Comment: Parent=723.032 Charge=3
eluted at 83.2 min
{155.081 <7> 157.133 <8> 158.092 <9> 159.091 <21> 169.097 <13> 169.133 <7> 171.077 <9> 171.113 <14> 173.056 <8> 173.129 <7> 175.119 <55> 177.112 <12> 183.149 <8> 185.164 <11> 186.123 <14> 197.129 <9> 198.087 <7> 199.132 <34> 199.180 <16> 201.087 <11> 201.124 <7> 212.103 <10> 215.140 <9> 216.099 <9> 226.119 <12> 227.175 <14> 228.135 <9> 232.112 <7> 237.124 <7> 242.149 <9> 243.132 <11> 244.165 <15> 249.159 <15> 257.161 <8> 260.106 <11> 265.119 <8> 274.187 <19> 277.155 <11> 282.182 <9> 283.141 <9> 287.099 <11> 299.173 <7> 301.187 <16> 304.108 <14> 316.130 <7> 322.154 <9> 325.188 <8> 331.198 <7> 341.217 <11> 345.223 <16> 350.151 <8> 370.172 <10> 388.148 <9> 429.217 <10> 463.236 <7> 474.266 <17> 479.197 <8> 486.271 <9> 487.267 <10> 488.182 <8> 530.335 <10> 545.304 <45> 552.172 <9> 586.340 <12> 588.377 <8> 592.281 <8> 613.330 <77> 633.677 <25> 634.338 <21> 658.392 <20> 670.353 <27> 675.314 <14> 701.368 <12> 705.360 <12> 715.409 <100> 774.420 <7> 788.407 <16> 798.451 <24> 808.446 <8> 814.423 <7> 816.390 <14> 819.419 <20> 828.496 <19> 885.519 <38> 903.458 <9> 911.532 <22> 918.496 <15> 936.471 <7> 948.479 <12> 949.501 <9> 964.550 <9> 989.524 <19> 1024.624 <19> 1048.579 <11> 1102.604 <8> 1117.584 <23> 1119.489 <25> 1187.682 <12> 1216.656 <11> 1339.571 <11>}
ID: KVC[Carbamidomethyl]VVDDSTDYGLGLAEAVR
Reliability: 90%
Formula: C92H151N25O33S
Theoretical neutral mass: 2166.0627 Da
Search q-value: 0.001
Observed mass: 2166.074 Da
Order not shown by the fragments: K1-V4, S8-D10
Interpreted peaks: [(158.092, "y1-NH3"), (175.119, "y1"), (228.135, "int(GLG)"), (242.149, "int(GLA)"), (257.161, "y2-NH3"), (274.187, "y2"), (341.217, "int(GLGL)"), (345.223, "y3"), (474.266, "y4"), (487.267, "b4"), (545.304, "y5"), (586.340, "b5"), (658.392, "y6"), (701.368, "b6"), (715.409, "y7"), (816.390, "b7"), (828.496, "y8"), (885.519, "y9"), (1048.579, "y10"), (1119.489, "b10"), (1339.571, "b12")]

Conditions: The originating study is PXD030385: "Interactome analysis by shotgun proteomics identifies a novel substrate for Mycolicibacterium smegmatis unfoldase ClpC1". Material from Mycolicibacterium smegmatis MC2 155 was analysed. Experimental condition: strain: MC2155; treatment: anti-FLAG co-immunoprecipitation. The digesting enzyme was trypsin. Data were collected on Q Exactive.